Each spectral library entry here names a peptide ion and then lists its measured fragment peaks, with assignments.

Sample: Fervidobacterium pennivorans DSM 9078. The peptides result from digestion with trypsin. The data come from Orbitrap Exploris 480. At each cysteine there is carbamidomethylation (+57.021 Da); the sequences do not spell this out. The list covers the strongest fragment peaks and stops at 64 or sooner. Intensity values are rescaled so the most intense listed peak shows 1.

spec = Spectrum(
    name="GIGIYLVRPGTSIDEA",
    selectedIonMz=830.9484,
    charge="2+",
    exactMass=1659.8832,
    x=[1490.79,1443.81,1442.79,1422.75,1394.76,1386.73,1383.83,1320.68,1299.76,1272.71,1231.64,1212.62,1186.65,1157.62,1109.59,1102.59,1073.52,1068.69,1044.53,976.49,963.49,955.61,945.46,939.53,872.53,842.51,826.44,814.37,813.37,789.36,774.43,714.37,571.27,537.26,504.28,481.16,476.28,439.25,411.26,391.20,363.19,341.22,334.17,326.17,313.22,279.10,251.10,245.08,228.13,226.54,223.11,217.08,213.09,201.09,199.18,183.15,175.12,171.11,147.11,143.12,136.08,130.09,129.10,120.08],
    i=[0.14,0.09,0.09,0.12,0.13,0.07,0.12,1.00,0.16,0.10,0.13,0.14,0.09,0.47,0.36,0.22,0.33,0.22,0.45,0.14,0.10,0.12,0.38,0.10,0.34,0.09,0.08,0.09,0.08,0.25,0.08,0.14,0.08,0.13,0.11,0.15,0.14,0.17,0.10,0.13,0.15,0.14,0.11,0.22,0.31,0.17,0.40,0.24,0.66,0.25,0.09,0.13,0.10,0.21,0.09,0.08,0.11,0.37,0.20,0.99,0.41,0.11,0.38,0.10],
    assignment=["y14","","b14","","","","","y12","","","","","","y11","","","","","y10","","","","y9","","b8","","","","","y8","","","int PGTSID","","b5","","a5","","","","","b4","int GIY","","a4","","","int DE","b3","","","int DE-28","","y2-18","","","","b2","","a2","immonium Y","","",""]
)
Confidence in the match: 99%

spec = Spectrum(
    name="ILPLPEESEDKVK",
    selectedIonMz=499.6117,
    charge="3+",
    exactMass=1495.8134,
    x=[1060.51,963.46,914.41,896.39,887.41,870.54,834.42,816.38,815.34,809.49,799.51,797.39,781.50,721.36,705.38,701.32,698.32,691.38,687.25,686.42,682.34,599.35,587.30,585.30,530.76,521.76,489.31,488.25,486.27,482.28,466.78,391.25,387.20,385.21,374.28,356.15,353.22,348.70,293.15,292.16,272.17,255.14,249.16,227.18,227.10,226.55,215.14,211.14,200.14,199.18,199.11,187.14,183.15,175.12,175.09,147.11,141.10,138.05,136.08,130.09,130.06,129.10,127.09,120.08],
    i=[0.78,0.18,0.14,0.08,0.09,0.17,0.23,0.06,0.11,0.13,0.11,0.06,0.05,0.12,0.13,0.09,0.06,0.08,0.09,0.08,0.06,0.13,0.11,0.39,0.82,0.09,0.06,0.12,0.08,0.16,0.07,0.05,0.05,0.07,0.06,0.09,0.06,0.06,0.16,0.05,0.30,0.07,0.09,0.23,0.17,0.10,0.06,0.38,0.13,0.81,0.15,0.05,1.00,0.21,0.06,0.20,0.10,0.06,0.26,0.12,0.05,0.57,0.05,0.19],
    assignment=["y9","y8","","","","","y7","","","","","","","","y6","","","","int PEESED","","","","","","y9(2+)","y9-18(2+)","","","","","","","","","y3","int PEE","","","","","","","","b2","","","","","","a2","","","","","","y1","","","","y1-17","","y1-18","",""]
)
Confidence in the match: 99%

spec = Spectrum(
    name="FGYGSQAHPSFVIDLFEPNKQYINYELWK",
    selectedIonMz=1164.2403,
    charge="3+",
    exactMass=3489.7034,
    x=[1898.85,1896.90,1895.91,1766.82,1725.85,1620.74,1619.77,1596.83,1595.81,1588.78,1587.80,1578.77,1507.71,1506.71,1500.46,1489.71,1488.74,1391.19,1382.68,1360.66,1322.67,1322.16,1320.63,1278.58,1265.11,1264.63,1264.10,1263.62,1256.63,1182.56,1166.13,1158.89,1150.53,1148.53,1133.54,1128.56,1077.50,1076.53,1050.52,993.50,965.50,854.42,852.42,848.37,820.37,810.40,798.41,754.36,753.86,659.34,575.32,446.28,340.20,333.19,316.16,226.57,226.54,212.10,159.09,147.11,136.08,130.09,129.10,120.08],
    i=[0.14,0.53,0.33,0.15,0.15,0.16,0.19,0.60,0.55,0.16,0.18,0.15,0.36,0.32,0.19,0.17,0.27,0.20,0.16,0.21,0.66,0.18,0.14,0.17,0.15,0.36,0.14,0.23,0.32,0.18,0.32,0.28,0.14,0.24,0.15,0.31,0.17,0.37,0.23,0.20,0.13,0.18,0.28,0.97,0.41,0.13,0.42,0.46,0.34,0.20,0.21,0.31,0.24,0.84,0.16,0.53,1.00,0.16,0.74,0.42,0.74,0.23,0.33,0.50],
    assignment=["","b17+i","b17","b16","","","b15","","y12","","","y12-17","b14+i","b14","","","","","","","","y21(2+)","","b12","","y20-18(2+)","","b22(2+)","y9","","","","","","","y8","","","y16(2+)","","y7","y13-17(2+)","y6","b8","a8","b15(2+)","y12(2+)","b14(2+)+i","b14(2+)","int PSFVID","y4","y3","int PNK","y2","y2-17","","","int PN","immonium W","y1","immonium Y","y1-17","y1-18","immonium F"]
)
Confidence in the match: 99%

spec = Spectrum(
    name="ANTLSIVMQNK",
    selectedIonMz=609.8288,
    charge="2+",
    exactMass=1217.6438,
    x=[1091.50,1033.58,960.41,958.51,932.53,928.45,902.45,901.44,851.44,845.46,842.38,829.39,819.44,805.44,732.41,717.35,710.37,704.36,619.32,584.32,581.34,545.27,520.25,499.30,456.25,446.21,379.21,372.18,357.18,315.17,287.14,277.15,269.12,261.16,260.20,249.16,244.13,244.09,243.14,235.14,226.54,226.12,217.08,215.14,203.12,201.12,200.14,197.13,189.09,187.14,187.11,186.09,185.16,175.12,171.08,169.06,159.09,147.11,141.07,136.08,130.09,129.10,129.07,120.08],
    i=[0.07,0.06,0.05,0.14,0.07,0.07,0.08,0.07,0.06,0.07,0.05,0.12,0.24,0.06,0.08,0.10,0.06,0.07,0.13,0.05,0.08,0.05,0.13,0.06,0.07,0.11,0.05,0.07,0.08,0.06,0.13,0.06,0.13,0.08,0.06,0.12,0.07,0.11,0.05,0.09,0.23,0.08,0.32,0.16,0.07,0.07,0.07,0.12,0.11,0.05,0.06,0.19,0.05,0.09,0.10,0.07,0.06,0.26,0.06,0.41,0.13,1.00,0.10,0.50],
    assignment=["","y9","","b9","y8","","","","","","","","y7","","y6","","","","y5","","","","y4","","","","","y3-17","","","b3","","b3-18","y2","","","y2-17","","","","","","","","","","","","","","","b2","","","","b2-17","","y1","","","y1-17","y1-18","",""]
)
Confidence in the match: 99%

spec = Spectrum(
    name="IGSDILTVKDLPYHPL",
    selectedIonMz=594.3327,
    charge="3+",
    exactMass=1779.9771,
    x=[1439.75,1302.68,1295.74,1182.65,1082.62,1081.60,1067.60,1043.59,1042.57,1018.56,1001.52,994.49,982.54,954.51,930.51,929.49,912.47,904.52,854.45,853.46,834.96,834.45,825.45,808.40,806.44,805.45,789.42,771.40,754.39,739.41,737.36,720.38,690.42,668.36,626.33,606.32,458.26,448.26,446.30,398.18,391.23,373.17,366.22,348.20,345.18,316.15,285.16,260.09,249.16,242.08,240.13,229.15,226.55,201.12,186.12,173.13,171.11,159.09,147.11,143.12,136.08,130.07,129.10,120.08],
    i=[0.15,0.10,0.09,0.15,0.06,0.11,0.06,0.10,0.11,0.16,0.05,0.06,0.15,0.10,0.06,0.11,0.12,0.09,0.14,0.06,0.18,0.15,0.05,0.14,0.12,0.26,0.05,0.06,0.14,0.09,0.14,0.07,0.05,0.06,0.22,0.14,0.06,0.06,0.06,0.13,0.07,0.16,0.11,0.07,0.13,0.06,0.12,0.10,0.12,0.06,0.06,1.00,0.38,0.09,0.11,0.12,0.45,0.25,0.10,0.48,0.31,0.06,0.36,0.21],
    assignment=["","","y11","y10","","y9","","","b10","","","","y8","","","","","","y7","","y15(2+)+i","y15(2+)","b15(2+)","","","","","","","y6","","","","","y5","","","","","int PYH","","b4","y3","y3-18","a4","int SDI","","int GSD","","int GSD-18","b3-18","y2","","int TV","","int TV-28","b2","","","a2","immonium Y","","",""]
)
Confidence in the match: 99%